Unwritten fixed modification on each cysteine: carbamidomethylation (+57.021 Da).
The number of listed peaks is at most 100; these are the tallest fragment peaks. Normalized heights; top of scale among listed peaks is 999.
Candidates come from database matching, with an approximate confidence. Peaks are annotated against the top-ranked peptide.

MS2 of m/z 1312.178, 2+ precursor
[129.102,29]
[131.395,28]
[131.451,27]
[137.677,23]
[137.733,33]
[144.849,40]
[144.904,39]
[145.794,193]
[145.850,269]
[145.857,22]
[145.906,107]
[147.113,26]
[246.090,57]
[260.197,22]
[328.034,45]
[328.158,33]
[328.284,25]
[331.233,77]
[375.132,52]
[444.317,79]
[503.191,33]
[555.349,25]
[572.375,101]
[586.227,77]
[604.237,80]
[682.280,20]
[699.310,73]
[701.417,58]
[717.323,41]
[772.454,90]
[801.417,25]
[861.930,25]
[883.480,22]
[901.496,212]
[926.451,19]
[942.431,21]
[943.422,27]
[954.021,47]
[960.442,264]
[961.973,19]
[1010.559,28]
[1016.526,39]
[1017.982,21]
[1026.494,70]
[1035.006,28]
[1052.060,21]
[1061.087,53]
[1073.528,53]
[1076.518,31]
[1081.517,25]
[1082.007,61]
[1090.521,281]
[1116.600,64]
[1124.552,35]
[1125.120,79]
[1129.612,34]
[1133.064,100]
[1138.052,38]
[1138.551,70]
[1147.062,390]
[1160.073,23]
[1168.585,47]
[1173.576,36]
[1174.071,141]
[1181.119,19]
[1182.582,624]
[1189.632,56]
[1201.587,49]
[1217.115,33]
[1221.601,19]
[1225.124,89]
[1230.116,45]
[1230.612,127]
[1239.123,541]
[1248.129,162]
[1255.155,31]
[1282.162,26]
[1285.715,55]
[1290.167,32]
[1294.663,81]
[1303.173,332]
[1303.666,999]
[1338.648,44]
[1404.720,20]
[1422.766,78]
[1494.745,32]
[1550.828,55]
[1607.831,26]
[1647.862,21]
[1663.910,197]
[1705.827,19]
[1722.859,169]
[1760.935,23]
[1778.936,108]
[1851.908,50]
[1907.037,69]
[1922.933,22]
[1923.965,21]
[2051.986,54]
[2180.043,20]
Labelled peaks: y1-H2O at 129.10 | y1 at 147.11 | b2 at 246.09 | y2 at 260.20 | y3 at 331.23 | b3 at 375.13 | y4 at 444.32 | b4 at 503.19 | y5-NH3 at 555.35 | y5 at 572.38 | b5-H2O at 586.23 | b5 at 604.24 | b6-H2O at 699.31 | y6 at 701.42 | b6 at 717.32 | y7 at 772.45 | b14++ at 861.93 | y8-H2O at 883.48 | y8 at 901.50 | b15++ at 926.45 | b8-H2O at 942.43 | b8-NH3 at 943.42 | y16++ at 954.02 | b8 at 960.44 | b16++ at 961.97 | y17++ at 1010.56 | y9 at 1016.53 | b17-NH3++ at 1017.98 | b17++ at 1026.49 | y18++ at 1061.09 | b9 at 1073.53 | b18-H2O++ at 1081.52 | b18-NH3++ at 1082.01 | b18++ at 1090.52 | y19-NH3++ at 1116.60 | y19++ at 1125.12 | y10 at 1129.61 | b19-H2O++ at 1138.05 | b19-NH3++ at 1138.55 | b19++ at 1147.06 | b20-H2O++ at 1173.58 | b20-NH3++ at 1174.07 | y20-NH3++ at 1181.12 | b20++ at 1182.58 | y20++ at 1189.63 | b10 at 1201.59 | b21-H2O++ at 1230.12 | b21-NH3++ at 1230.61 | b21++ at 1239.12 | y21++ at 1255.16 | y11 at 1285.72 | precursor-H2O++ at 1303.17 | precursor-NH3++ at 1303.67 | b11 at 1338.65 | y12 at 1422.77 | b12 at 1494.75 | y13 at 1550.83 | b13 at 1607.83 | y14 at 1663.91 | b14-NH3 at 1705.83 | b14 at 1722.86 | y15-H2O at 1760.94 | y15 at 1778.94 | b15 at 1851.91 | y16 at 1907.04 | b16 at 1922.93 | b17 at 2051.99 | b18 at 2180.04
Possible identities:
#1 NMEQTIKDLQHRLDEAEQIALK 99%
PTMs: none
Monoisotopic mass: 2622.3435 Da
Intensity explained: 80%
Cleavages seen: 21 of 21
Measured neutral mass: 2622.341 Da

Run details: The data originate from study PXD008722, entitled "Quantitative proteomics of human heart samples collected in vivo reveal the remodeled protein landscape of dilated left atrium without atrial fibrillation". The sample was prepared from Homo sapiens. Digestion of the proteins employed trypsin. The instrument was Q Exactive, and the fragmentation method was HCD.